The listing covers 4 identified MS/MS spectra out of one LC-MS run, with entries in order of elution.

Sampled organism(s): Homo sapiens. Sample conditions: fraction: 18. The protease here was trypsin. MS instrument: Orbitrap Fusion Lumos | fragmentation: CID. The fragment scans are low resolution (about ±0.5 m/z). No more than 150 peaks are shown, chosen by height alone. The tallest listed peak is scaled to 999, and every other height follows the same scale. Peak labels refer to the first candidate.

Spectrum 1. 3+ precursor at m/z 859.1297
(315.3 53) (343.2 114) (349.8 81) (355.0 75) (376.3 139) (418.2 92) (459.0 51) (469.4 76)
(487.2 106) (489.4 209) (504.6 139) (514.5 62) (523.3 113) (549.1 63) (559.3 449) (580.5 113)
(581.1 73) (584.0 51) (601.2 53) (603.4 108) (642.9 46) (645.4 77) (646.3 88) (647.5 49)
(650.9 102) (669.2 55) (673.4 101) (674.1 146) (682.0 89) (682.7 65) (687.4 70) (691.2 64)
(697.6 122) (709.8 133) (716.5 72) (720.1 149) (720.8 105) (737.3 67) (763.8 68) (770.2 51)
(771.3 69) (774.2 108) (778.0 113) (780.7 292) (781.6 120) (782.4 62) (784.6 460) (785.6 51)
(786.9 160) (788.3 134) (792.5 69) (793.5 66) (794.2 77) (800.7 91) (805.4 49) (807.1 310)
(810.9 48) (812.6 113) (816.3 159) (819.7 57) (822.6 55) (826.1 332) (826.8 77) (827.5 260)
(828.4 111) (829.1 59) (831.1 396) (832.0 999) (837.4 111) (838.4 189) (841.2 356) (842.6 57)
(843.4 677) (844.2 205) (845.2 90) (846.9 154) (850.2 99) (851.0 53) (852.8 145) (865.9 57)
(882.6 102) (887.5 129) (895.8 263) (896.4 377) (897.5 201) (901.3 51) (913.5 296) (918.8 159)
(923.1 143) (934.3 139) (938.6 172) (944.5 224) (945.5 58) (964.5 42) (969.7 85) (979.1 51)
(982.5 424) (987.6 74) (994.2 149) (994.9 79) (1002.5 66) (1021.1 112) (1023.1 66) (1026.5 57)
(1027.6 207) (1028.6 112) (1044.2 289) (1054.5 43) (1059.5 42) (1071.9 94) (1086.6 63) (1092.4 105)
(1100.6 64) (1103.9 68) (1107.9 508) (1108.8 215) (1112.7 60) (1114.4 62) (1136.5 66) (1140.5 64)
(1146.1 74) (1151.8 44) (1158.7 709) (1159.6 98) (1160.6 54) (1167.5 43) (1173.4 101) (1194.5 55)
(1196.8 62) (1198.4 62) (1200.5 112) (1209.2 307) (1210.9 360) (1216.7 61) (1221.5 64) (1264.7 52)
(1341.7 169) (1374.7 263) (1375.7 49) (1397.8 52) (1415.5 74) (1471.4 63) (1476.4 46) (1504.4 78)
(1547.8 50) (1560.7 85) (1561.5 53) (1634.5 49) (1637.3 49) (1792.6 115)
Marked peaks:
376.3  y1+ +K[TMT6plex]
489.4  y2+ +I
687.4  y4+ +VV
784.6  y5+ +P
913.5  y6+ +E
673.4  y13+++
1107.9  y15++ +PT
559.3  b3+ +[TMT6plex]-MPT
523.3  b5++ +K[TMT6plex]E
709.8  b8++ +DEE
1547.8  b9+ +E
774.2  b9++
832.0  b10++ +D
896.4  b11++ +E
1044.2  b14++ +PVV
1100.6  b15++ +I
1027.6  b5-H2O+
887.5  b11-H2O++
785.6  y5+ isotope
Interpretation: [TMT6plex]-MPTK[TMT6plex]EDEEEDEPVVIK[TMT6plex]
Reliability: 0.99

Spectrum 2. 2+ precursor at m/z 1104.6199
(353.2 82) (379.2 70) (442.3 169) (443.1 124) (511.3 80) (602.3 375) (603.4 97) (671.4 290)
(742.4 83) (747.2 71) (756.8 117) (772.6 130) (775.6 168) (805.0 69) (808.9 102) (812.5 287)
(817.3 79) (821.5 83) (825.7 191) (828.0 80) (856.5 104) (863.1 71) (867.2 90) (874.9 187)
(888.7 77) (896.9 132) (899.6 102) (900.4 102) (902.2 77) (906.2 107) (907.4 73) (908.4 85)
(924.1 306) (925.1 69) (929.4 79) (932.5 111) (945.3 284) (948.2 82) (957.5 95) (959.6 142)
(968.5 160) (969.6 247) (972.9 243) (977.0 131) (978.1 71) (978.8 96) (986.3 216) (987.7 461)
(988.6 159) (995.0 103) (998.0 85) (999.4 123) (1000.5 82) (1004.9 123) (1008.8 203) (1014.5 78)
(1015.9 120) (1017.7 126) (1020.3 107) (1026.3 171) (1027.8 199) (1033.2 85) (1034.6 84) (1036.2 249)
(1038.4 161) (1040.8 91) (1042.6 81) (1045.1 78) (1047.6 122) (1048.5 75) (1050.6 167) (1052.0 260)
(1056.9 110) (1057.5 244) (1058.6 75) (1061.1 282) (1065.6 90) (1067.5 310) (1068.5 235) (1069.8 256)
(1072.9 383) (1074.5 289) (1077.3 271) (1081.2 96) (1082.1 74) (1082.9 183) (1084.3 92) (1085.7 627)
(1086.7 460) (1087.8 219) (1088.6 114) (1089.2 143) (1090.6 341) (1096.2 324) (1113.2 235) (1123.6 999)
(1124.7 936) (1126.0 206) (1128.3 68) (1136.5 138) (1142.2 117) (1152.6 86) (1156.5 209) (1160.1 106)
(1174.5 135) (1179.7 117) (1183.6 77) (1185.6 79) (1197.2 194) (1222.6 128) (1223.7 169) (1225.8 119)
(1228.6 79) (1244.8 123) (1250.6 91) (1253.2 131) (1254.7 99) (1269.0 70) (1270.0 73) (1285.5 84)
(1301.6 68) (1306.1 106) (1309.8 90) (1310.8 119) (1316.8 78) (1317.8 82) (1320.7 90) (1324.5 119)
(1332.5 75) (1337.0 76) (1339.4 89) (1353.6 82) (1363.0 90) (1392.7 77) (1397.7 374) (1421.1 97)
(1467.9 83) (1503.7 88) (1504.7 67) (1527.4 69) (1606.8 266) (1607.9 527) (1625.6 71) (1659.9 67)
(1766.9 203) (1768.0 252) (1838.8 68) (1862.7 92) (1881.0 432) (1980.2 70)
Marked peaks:
671.4  y6+
742.4  y7+ +A
969.6  y9+ +NL
1123.6  y11+ +PG
1222.6  y12+ +V
1309.8  y13+ +S
1606.8  y16+ +PIS
1766.9  y17+ +C[Carbamidomethyl]
442.3  b2+ +[TMT6plex]-VI
602.3  b3+ +C[Carbamidomethyl]
812.5  b5+ +PI
899.6  b6+ +S
1085.7  b8+ +SV
1353.6  b11+ +PGN
968.5  b7-H2O+
1067.5  b8-H2O+
1057.5  a8+
603.4  b3+ isotope
1068.5  b8-H2O+ isotope
1086.7  b8+ isotope
1768.0  y17+ isotope
Interpretation: [TMT6plex]-VIC[Carbamidomethyl]PISSVPGNLAGPTQLR
Reliability: 0.99

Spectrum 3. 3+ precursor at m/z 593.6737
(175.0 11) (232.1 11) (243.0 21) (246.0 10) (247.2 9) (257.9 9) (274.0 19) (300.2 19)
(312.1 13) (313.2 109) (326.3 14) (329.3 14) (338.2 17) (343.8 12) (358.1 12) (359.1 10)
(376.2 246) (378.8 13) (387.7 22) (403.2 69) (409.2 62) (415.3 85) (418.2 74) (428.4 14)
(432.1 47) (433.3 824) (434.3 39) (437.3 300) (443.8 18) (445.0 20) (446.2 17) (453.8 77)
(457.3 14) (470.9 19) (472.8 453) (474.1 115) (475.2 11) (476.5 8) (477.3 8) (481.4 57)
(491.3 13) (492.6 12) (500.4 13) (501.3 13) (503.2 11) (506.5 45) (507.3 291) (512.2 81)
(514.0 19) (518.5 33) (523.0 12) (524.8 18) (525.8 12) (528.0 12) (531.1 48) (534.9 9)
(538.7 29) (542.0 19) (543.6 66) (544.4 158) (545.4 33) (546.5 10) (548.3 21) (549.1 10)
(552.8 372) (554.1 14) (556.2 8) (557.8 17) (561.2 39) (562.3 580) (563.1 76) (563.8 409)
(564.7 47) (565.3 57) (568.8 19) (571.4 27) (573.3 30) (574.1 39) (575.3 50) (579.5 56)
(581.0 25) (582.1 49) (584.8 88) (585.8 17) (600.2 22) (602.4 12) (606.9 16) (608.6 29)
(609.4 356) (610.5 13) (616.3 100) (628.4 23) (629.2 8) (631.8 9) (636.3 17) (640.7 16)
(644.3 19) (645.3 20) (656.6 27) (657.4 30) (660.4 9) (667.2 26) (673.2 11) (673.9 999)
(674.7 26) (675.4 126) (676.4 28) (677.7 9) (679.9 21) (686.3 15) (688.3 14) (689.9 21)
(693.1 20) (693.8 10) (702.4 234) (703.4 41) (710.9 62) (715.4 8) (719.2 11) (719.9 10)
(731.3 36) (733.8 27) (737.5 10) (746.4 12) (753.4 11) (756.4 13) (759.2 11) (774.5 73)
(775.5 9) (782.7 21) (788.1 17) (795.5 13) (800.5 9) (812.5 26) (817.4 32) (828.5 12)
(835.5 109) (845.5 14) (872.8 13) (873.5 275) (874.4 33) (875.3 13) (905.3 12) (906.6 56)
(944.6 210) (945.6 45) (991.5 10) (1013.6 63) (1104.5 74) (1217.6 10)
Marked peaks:
376.2  y1+ +K[TMT6plex]
433.3  y2+ +G
562.3  y3+ +E
675.4  y4+ +L
835.5  y5+ +C[Carbamidomethyl]
418.2  y5++
906.6  y6+ +A
453.8  y6++
538.7  y8++ +AV
616.3  b4+
774.5  b6+ +SA
387.7  b6++
873.5  b7+ +V
437.3  b7++
944.6  b8+ +A
472.8  b8++
1104.5  b9+ +C[Carbamidomethyl]
552.8  b9++
609.4  b10++ +L
673.9  b11++ +E
702.4  b12++ +G
415.3  y2-H2O+
544.4  y3-H2O+
657.4  y4-H2O+
817.4  y5-H2O+
434.3  y2+ isotope
676.4  y4+ isotope
775.5  b6+ isotope
874.4  b7+ isotope
945.6  b8+ isotope
Interpretation: [TMT6plex]-TTLASAVAC[Carbamidomethyl]LEGK[TMT6plex]
Reliability: 0.99

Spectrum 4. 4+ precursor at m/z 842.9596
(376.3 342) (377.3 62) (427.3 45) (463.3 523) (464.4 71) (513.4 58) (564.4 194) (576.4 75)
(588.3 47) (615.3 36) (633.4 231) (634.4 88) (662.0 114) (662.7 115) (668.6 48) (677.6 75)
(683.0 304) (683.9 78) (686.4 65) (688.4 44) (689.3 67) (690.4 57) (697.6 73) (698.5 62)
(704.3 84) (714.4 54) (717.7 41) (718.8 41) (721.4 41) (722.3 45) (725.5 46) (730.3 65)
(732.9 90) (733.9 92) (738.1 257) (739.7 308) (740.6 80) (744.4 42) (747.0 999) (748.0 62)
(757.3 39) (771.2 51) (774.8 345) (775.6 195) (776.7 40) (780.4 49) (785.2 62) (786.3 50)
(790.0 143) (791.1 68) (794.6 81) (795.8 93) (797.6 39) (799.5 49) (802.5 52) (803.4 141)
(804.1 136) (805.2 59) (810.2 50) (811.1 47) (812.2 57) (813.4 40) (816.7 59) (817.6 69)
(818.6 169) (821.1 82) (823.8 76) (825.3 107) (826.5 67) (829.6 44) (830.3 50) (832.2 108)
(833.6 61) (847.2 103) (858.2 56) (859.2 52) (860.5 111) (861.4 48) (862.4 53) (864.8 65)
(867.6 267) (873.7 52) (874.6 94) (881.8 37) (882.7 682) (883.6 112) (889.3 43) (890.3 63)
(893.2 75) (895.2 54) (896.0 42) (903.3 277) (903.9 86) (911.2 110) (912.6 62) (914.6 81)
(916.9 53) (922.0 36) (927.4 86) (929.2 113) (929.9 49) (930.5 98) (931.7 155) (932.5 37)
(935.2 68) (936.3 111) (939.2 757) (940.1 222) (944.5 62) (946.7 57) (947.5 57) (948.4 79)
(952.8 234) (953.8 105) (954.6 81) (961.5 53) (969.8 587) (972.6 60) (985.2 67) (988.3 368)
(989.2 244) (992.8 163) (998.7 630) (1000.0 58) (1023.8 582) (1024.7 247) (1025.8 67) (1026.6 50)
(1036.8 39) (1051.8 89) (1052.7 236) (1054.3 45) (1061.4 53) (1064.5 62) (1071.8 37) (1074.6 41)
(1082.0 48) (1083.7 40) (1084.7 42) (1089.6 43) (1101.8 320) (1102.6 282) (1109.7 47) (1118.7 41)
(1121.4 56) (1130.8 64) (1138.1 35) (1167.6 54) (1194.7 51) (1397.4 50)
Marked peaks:
376.3  y1+ +K[TMT6plex]
463.3  y2+ +S
564.4  y3+ +T
677.6  y4+ +L
747.0  y10++
803.4  y11++ +L
867.6  y13++ +GA
911.2  y14++ +S
1083.7  b7+
683.0  b10++ +PLA
739.7  b11++ +L
818.6  b13++ +AS
847.2  b14++ +G
882.7  b15++ +A
939.2  b16++ +L
377.3  y1+ isotope
464.4  y2+ isotope
Interpretation: [TMT6plex]-ILQQIEEPLALASGALPDWC[Carbamidomethyl]EQLTSK[TMT6plex]
Reliability: 0.99